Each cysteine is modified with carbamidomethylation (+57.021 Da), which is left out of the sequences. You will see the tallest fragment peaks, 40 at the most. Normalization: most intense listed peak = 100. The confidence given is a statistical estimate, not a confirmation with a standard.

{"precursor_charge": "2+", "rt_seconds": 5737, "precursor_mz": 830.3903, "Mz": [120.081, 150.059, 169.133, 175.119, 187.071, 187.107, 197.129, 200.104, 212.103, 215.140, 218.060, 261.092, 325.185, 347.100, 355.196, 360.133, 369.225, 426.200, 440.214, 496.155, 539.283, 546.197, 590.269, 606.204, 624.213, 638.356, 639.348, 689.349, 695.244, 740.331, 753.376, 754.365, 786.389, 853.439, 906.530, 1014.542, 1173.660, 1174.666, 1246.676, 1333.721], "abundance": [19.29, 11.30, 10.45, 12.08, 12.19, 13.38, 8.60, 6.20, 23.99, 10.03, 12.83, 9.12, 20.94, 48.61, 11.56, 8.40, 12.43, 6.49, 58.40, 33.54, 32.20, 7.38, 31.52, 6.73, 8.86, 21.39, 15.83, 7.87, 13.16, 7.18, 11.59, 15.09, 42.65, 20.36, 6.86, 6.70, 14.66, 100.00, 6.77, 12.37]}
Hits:
1) DVPNLDVVIAQCGEM, probability 0.98
Formula: C69H114N18O25S2
Precursor error: +1.0 ppm
Intensity explained: 20%
Bond coverage: 7 of 14
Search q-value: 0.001
Source protein: Peptidyl-prolyl cis-trans isomerase (SMACR_05748, A0A8S8ZLU3)
Position in protein: 94-108
Species: Sordaria macrospora
Order taken from the database: D1-N4, D6-V7, V8-I9, C12-E14
Peak assignments: 150.059 [y1] | 496.155 [y4] | 624.213 [y5] | 695.244 [y6] | 426.200 [b4] | 539.283 [b5] | 753.376 [b7] | 261.092 [y2-H2O] | 606.204 [y5-H2O] | 187.107 [a2]

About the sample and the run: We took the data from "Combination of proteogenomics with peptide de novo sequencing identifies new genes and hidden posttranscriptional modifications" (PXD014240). The sample under study is from Sordaria macrospora. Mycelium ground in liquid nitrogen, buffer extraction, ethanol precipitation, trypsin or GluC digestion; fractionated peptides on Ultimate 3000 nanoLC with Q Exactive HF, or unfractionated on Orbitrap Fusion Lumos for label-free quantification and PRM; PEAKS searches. Sample conditions: strain: R19027 (wild type); genotype: wild type; genome: PRJNA391581; material: mycelium; time: 7 days; medium: BMM liquid medium; method: trypsin digestion, pH 8. Peptides were generated by digestion with trypsin.